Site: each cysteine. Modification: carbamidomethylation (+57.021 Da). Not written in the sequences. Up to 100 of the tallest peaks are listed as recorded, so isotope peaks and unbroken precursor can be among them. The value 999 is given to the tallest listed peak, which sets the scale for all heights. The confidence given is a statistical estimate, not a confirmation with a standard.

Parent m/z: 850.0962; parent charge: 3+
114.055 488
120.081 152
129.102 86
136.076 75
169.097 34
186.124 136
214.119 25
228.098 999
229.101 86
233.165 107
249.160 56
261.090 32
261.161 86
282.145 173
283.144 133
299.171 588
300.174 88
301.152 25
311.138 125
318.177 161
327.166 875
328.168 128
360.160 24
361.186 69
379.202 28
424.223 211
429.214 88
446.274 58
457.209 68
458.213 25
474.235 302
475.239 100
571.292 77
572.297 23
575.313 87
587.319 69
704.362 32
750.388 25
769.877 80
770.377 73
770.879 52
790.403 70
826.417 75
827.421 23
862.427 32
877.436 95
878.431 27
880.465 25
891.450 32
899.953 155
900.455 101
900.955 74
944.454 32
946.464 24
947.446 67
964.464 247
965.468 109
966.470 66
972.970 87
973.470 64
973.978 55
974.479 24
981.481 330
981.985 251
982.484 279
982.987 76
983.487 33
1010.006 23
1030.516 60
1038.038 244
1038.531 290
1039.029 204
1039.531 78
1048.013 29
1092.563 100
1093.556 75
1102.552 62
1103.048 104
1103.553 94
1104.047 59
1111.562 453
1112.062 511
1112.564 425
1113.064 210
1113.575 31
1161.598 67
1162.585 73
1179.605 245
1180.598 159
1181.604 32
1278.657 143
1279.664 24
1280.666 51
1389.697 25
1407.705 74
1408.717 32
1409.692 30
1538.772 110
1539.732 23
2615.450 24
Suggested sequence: (+42.01)-ANVFIYFIMEVSKSSSQEKNGK
Reliability: 99%
Modifications: acetylation on the N-terminus
Elemental formula: C114H178N28O36S
Theoretical neutral mass: 2547.2679 Da
Backbone bonds with an ion: 18 of 21
Species: Homo sapiens
Stretches of unproven order: S16-Q17, N20-K22
Assigned peaks:
* 114.055 = b1
* 120.081 = imm F
* 129.102 = y1-H2O
* 136.076 = imm Y
* 186.124 = y2-H2O
* 214.119 = internal-NV
* 228.098 = b2
* 229.101 = b2 M+1
* 233.165 = internal-FI-CO
* 261.090 = internal-ME
* 261.161 = internal-FI
* 283.144 = internal-YF-CO
* 299.171 = a3
* 300.174 = a3 M+1
* 301.152 = y3-NH3
* 311.138 = internal-YF
* 318.177 = y3
* 327.166 = b3
* 328.168 = b3 M+1
* 360.160 = internal-MEV
* 361.186 = internal-NVF
* 424.223 = internal-FIY
* 446.274 = y4
* 457.209 = b4-NH3
* 458.213 = b4-NH3 M+1
* 474.235 = b4
* 475.239 = b4 M+1
* 571.292 = internal-FIYF
* 572.297 = internal-FIYF M+1
* 575.313 = y5
* 587.319 = b5
* 704.362 = y13 2+
* 750.388 = b6
* 769.877 = y14 2+
* 770.377 = y14 2+ M+1
* 770.879 = y14 2+ M+2
* 790.403 = y7
* 826.417 = y15 2+
* 877.436 = y8
* 878.431 = y8 M+1
* 891.450 = y16-NH3 2+
* 899.953 = y16 2+
* 900.455 = y16 2+ M+1
* 900.955 = y16 2+ M+2
* 946.464 = y9-H2O
* 947.446 = y9-NH3
* 964.464 = y9
* 965.468 = y9 M+1
* 966.470 = y9 M+2
* 972.970 = y17-NH3 2+
* 973.470 = y17-NH3 2+ M+1
* 973.978 = y17-NH3 2+ M+2
* 974.479 = y17-NH3 2+ M+3
* 981.481 = y17 2+
* 981.985 = y17 2+ M+1
* 982.484 = y17 2+ M+2
* 982.987 = y17 2+ M+3
* 1038.038 = y18 2+
* 1038.531 = y18 2+ M+1
* 1039.029 = y18 2+ M+2
* 1039.531 = y18 2+ M+3
* 1092.563 = y10
* 1102.552 = y19-H2O 2+
* 1103.048 = y19-NH3 2+
* 1103.553 = y19-NH3 2+ M+1
* 1104.047 = y19-NH3 2+ M+2
* 1111.562 = y19 2+
* 1112.062 = y19 2+ M+1
* 1112.564 = y19 2+ M+2
* 1113.064 = y19 2+ M+3
* 1161.598 = y11-H2O
* 1162.585 = y11-NH3
* 1179.605 = y11
* 1278.657 = y12
* 1279.664 = y12 M+1
* 1389.697 = y13-H2O
* 1407.705 = y13
* 1408.717 = y13 M+1

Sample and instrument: Sample organism: Homo sapiens. Fragmentation by HCD.